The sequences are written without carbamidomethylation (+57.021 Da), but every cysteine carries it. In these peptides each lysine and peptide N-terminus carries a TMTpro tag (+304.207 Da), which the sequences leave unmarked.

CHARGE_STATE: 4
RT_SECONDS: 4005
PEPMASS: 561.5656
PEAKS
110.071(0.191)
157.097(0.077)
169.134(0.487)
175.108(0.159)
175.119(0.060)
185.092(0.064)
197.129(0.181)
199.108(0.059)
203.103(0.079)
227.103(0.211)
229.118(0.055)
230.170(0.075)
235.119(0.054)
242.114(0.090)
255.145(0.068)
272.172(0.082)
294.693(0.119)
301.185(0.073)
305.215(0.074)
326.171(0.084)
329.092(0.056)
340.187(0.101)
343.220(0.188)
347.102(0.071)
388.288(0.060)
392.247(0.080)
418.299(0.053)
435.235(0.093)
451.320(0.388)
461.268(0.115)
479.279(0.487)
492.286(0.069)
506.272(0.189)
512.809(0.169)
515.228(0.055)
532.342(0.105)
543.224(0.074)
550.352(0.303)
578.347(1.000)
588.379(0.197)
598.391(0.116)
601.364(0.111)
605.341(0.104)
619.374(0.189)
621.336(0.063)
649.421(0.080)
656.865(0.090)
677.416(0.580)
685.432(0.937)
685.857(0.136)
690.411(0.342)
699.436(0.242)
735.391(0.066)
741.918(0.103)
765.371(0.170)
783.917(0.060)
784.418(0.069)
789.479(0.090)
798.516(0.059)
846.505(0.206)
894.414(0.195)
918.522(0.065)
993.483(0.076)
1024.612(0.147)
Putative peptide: SSVVPVEGCPELPHK - 0.99
Modifications: only the fixed ones | Formula: C87[13C]14H165N21[15N]4O29S | Share of listed intensity explained: 66% | Bond coverage: 12 of 14 | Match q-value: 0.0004 | Protein: Alpha-aminoadipic semialdehyde synthase, mitochondrial (Aass, Q99K67) | Residues: 334-348 | Stretches of unproven order: G8-C9, P10-E11
Peak assignments: 451.320: y1; 588.379: y2; 294.693: y2++; 685.432: y3; 343.220: y3++; 798.516: y4; 1024.612: y6; 512.809: y6++; 621.336: y8++; 685.857: y9++; 735.391: y10++; 783.917: y11++; 392.247: b1; 479.279: b2; 578.347: b3; 677.416: b4; 461.268: b2-H2O; 550.352: a3; 649.421: a4; 169.134: internal VP-CO; 197.129: internal VP; 199.108: internal PE-CO; 227.103: internal PE; 229.118: internal VE; 235.119: internal PH; 326.171: internal PVE; 329.092: internal EGC-H2O; 340.187: internal PEL; 347.102: internal EGC; 543.224: internal PVEGC; 110.071: imm H; 305.215: cleaved tag; 784.418: y11++ isotope
Further peaks fit a co-eluting peptide: LNSAVECVAYPR (3+, m/z 561.63): 175.119: y1; 272.172: y2; 435.235: y3; 506.272: y4; 532.342: b2; 605.341: y5; 619.374: b3; 690.411: b4; 765.371: y6; 789.479: b5; 894.414: y7; 918.522: b6; 993.483: y8

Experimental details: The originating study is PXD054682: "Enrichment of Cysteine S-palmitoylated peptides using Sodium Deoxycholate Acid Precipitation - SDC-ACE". The study covers Acyrthosiphon pisum and Mus musculus. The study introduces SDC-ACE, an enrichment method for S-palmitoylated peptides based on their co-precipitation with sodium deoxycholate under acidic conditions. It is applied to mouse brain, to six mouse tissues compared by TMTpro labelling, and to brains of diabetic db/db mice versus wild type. Carbonate membrane enrichment, NEM blocking of free cysteines, Lys-C/trypsin digestion, TMTpro labelling, SDC acid precipitation, DTT de-palmitoylation and iodoacetamide alkylation, high-pH RP fractionation into 20 fractions; nanoLC C18, Orbitrap Exploris 480, HCD. Sample conditions: material: tissue membrane protein fraction (pooled TMT mix of six tissues); tmt channels: kidney, heart, brain, liver, brown adipose tissue, white adipose tissue (2 replicates each), tissue mixture; extract: SDC-ACE enriched de-palmitoylated peptides; method: TMTpro labelling, high pH RP fractionation, Orbitrap Exploris 480, HCD; fraction: high pH fraction 04. Peptides were produced with trypsin as the protease. Fragmentation used: HCD.